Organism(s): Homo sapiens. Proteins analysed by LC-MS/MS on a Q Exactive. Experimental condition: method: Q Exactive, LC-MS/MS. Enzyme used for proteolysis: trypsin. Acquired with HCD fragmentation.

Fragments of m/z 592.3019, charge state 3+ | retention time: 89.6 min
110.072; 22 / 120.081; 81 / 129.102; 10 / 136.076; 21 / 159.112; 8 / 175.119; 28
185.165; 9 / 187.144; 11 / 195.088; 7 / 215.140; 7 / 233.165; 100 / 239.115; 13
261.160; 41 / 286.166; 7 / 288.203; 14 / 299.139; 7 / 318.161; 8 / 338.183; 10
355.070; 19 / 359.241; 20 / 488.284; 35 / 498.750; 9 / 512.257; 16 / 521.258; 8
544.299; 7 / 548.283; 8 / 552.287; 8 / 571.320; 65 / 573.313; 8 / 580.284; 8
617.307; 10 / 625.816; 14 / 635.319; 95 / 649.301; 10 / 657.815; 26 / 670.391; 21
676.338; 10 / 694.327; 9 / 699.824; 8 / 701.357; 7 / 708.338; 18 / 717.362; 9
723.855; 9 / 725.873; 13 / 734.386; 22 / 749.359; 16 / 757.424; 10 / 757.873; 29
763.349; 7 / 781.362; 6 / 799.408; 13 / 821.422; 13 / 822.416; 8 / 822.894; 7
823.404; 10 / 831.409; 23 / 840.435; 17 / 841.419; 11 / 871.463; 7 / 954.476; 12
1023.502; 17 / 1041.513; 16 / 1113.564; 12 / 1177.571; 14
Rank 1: LFVTHGGQNSVM[+15.9949]EAIR
Match confidence: 99%
Competing matches: n/a
Mods: oxidation on M12 | Calculated mass: 1773.8832 Da | Error: +0.4 ppm | Matched intensity: 84% | Backbone bonds with an ion: 13 of 15 | Protein match: UDP-glucuronosyltransferase 3A1 (UGT3A1, Q6NUS8) | Protein's organism: Homo sapiens | Measured neutral mass: 1773.884 Da | Order taken from the database: G6-Q8
Fragment assignments:
* 233.165 = a2
* 635.319 = y5
* 120.081 = immonium F
* 571.320 = y5-CH4SO
* 261.160 = b2
* 488.284 = y4
* 757.873 = y14^2
* 175.119 = y1
* 657.815 = y12^2
* 831.409 = y15^2
* 734.386 = y6
* 110.072 = immonium H
* 670.391 = y6-CH4SO
* 359.241 = y3
* 708.338 = y13^2
* 1023.502 = b10-H2O
* 840.435 = b8
* 1041.513 = b10
* 749.359 = y14-NH3^2
* 512.257 = b10-H2O^2
* 1177.571 = y11
* 625.816 = y12-CH4SO^2
* 288.203 = y2
* 799.408 = y15-CH4SO^2
* 725.873 = y14-CH4SO^2
* 821.422 = y7
* 239.115 = TH internal
* 1113.564 = y11-CH4SO
* 954.476 = b9
* 617.307 = y5-H2O
* 757.424 = y7-CH4SO
* 649.301 = y12-NH3^2
* 676.338 = y13-CH4SO^2
* 338.183 = VTH internal
* 823.404 = b8-NH3
* 717.362 = y6-NH3
* 580.284 = y11-H2O^2
* 699.824 = b13-H2O^2
* 318.161 = y5^2
* 521.258 = b10^2
* 195.088 = HG internal
* 286.166 = y5-CH4SO^2
* 871.463 = y8-CH4SO
* 822.894 = y15-NH3^2